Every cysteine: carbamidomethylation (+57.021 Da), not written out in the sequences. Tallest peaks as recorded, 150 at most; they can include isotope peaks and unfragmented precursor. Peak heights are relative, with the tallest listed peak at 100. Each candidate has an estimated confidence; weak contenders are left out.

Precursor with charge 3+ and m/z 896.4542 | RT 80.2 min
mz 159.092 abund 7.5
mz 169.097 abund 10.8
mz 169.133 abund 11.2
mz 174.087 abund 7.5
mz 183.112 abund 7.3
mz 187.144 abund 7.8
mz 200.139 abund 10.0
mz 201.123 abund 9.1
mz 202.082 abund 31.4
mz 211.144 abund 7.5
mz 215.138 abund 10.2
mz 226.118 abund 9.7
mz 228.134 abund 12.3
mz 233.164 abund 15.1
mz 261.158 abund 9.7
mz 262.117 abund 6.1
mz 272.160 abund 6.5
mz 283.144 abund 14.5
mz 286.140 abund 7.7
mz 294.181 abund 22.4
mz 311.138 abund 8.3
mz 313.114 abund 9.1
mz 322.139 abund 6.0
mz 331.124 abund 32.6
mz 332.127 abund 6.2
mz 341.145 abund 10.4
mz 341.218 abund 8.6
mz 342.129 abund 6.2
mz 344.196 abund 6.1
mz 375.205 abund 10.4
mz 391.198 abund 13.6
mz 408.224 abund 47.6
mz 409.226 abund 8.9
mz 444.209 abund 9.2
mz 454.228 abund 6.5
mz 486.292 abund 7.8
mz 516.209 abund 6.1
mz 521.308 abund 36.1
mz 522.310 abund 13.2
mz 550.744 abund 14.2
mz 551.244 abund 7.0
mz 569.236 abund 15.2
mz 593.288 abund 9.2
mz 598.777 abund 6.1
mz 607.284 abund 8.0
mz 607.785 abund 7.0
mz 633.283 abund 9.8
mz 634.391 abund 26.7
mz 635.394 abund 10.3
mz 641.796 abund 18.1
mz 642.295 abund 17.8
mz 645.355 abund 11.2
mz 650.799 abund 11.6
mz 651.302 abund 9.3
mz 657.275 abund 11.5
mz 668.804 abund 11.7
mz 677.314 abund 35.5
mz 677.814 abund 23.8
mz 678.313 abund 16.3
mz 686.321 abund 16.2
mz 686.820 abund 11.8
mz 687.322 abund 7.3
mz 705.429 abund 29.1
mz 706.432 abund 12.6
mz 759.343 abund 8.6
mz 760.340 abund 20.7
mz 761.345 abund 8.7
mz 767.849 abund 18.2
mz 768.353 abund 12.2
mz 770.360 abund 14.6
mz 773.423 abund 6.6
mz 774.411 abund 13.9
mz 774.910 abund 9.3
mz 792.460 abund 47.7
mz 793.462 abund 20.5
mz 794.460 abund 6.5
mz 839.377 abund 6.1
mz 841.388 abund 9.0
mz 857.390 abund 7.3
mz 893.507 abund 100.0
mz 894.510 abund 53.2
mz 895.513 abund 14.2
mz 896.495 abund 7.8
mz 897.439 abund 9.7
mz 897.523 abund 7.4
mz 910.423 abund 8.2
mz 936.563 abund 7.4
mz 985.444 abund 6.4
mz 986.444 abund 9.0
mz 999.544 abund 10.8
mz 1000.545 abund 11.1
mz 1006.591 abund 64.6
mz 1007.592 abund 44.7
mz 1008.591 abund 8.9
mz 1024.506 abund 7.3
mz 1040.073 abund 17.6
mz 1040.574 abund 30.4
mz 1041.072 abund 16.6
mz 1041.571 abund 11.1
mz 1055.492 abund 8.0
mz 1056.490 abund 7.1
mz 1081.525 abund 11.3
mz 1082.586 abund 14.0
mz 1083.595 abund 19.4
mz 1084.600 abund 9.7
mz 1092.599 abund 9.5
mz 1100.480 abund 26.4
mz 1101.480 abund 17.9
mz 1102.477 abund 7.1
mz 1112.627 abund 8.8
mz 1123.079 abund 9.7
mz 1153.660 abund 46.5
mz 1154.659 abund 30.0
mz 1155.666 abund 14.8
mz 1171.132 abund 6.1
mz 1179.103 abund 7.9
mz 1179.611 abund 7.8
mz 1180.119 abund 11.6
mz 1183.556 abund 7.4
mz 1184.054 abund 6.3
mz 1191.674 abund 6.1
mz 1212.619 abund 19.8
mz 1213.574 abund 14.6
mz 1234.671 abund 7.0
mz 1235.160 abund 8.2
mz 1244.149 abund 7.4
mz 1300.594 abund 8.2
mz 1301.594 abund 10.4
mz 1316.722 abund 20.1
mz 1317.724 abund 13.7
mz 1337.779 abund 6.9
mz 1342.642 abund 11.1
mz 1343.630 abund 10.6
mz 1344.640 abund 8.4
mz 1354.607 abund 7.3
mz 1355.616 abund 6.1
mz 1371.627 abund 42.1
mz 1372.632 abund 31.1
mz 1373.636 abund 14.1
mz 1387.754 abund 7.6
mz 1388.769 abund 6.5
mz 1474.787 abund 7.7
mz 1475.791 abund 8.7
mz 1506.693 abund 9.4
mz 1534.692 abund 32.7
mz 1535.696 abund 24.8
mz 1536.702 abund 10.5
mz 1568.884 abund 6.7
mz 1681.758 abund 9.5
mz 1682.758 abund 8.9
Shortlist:
1) NSEICRPQDLSAYFLTSALLNFK	confident
Modified residues: only the fixed ones
Elemental formula: C120H187N31O37S
Theoretical neutral mass: 2686.3425 Da
Error: -0.6 ppm
Explained intensity: 74%
Bonds covered: 19 of 22
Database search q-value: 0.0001
Protein: GH07286p (Dmel\CG13850, Q9VD14)
Position in protein: 309-331
Species: Drosophila melanogaster
Precursor neutral mass: 2686.341 Da
Labelled peaks: 174.087: a2, 183.112: internal LS-H2O, 187.144: internal LT-CO, 200.139: internal LN-CO, 201.123: internal LS, 202.082: b2, 215.138: internal LT, 226.118: internal PQ, 228.134: internal LN, 261.158: y4++, 262.117: internal NF, 272.160: internal LSA, 283.144: internal YF-CO, 294.181: y2, 311.138: internal YF, 313.114: b3-H2O, 322.139: internal SAY, 331.124: b3, 332.127: b3 isotope, 341.145: internal PQD, 341.218: internal LLN, 375.205: internal LNF, 391.198: y3-NH3, 408.224: y3, 409.226: y3 isotope, 444.209: b4, 454.228: internal PQDL, 521.308: y4, 522.310: y4 isotope, 550.744: b9++, 551.244: b9++ isotope, 598.777: b10-NH3++, 607.284: b10++, 607.785: b10++ isotope, 634.391: y5, 635.394: y5 isotope, 641.796: b11-H2O++, 642.295: b11-H2O++ isotope, 650.799: b11++, 651.302: b11++ isotope, 677.314: b12-H2O++, 677.814: b12-H2O++ isotope, 678.313: b12-H2O++ 2nd isotope, 686.321: b12++, 686.820: b12++ isotope, 687.322: b12++ 2nd isotope, 705.429: y6, 706.432: y6 isotope, 759.343: b13-NH3++, 760.340: b6, 761.345: b6 isotope, 767.849: b13++, 768.353: b13++ isotope, 792.460: y7, 793.462: y7 isotope, 794.460: y7 2nd isotope, 839.377: b7-H2O, 841.388: b14++, 857.390: b7, 893.507: y8, 894.510: y8 isotope, 895.513: y8 2nd isotope, 985.444: b8, 1006.591: y9, 1007.592: y9 isotope, 1008.591: y9 2nd isotope, 1100.480: b9, 1101.480: b9 isotope, 1102.477: b9 2nd isotope, 1153.660: y10, 1154.659: y10 isotope, 1155.666: y10 2nd isotope, 1213.574: b10, 1300.594: b11, 1301.594: b11 isotope, 1316.722: y11, 1317.724: y11 isotope, 1343.630: a12, 1344.640: a12 isotope, 1354.607: b12-NH3, 1355.616: b12-NH3 isotope, 1371.627: b12, 1372.632: b12 isotope, 1373.636: b12 2nd isotope, 1387.754: y12, 1388.769: y12 isotope, 1474.787: y13, 1475.791: y13 isotope, 1506.693: a13, 1534.692: b13, 1535.696: b13 isotope, 1536.702: b13 2nd isotope, 1681.758: b14, 1682.758: b14 isotope

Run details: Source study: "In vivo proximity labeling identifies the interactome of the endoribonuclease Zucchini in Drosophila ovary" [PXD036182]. The biological material was derived from Drosophila melanogaster. Sample details: material: ovary; genotype: transgenic Zucchini-TurboID; treatment: bait: Zucchini-TurboID; extract: streptavidin-enriched biotinylated peptides. Proteins were cut into peptides with trypsin. Measured on Orbitrap Eclipse (HCD).